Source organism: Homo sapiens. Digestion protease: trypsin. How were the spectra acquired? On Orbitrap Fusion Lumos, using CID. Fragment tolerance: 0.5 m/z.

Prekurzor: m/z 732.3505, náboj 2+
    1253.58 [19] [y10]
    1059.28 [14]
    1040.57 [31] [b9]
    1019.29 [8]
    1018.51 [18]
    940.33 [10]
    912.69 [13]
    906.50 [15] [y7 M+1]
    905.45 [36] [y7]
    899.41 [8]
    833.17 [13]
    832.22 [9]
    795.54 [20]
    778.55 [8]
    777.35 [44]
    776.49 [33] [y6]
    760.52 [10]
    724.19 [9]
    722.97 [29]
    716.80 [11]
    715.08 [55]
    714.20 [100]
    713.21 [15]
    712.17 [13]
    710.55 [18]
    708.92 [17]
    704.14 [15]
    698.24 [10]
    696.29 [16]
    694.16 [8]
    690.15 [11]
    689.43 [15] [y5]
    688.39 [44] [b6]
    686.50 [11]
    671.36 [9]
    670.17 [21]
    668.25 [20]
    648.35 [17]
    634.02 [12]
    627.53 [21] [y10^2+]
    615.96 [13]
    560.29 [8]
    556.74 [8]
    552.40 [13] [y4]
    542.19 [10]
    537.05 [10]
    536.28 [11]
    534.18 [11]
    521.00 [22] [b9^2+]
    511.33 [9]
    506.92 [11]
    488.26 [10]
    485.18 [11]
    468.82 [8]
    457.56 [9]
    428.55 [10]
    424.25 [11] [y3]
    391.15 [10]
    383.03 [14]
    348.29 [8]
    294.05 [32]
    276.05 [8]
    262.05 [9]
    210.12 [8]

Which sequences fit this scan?
PLSNFESHQNYK (0.99)

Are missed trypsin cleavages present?
No missed cleavages.

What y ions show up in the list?
y3, y4, y5, y6, y7 and y10.

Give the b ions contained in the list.
b6 and b9.

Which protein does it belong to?
Isoleucine--tRNA ligase, cytoplasmic (IARS1, P41252), residues 188 to 199.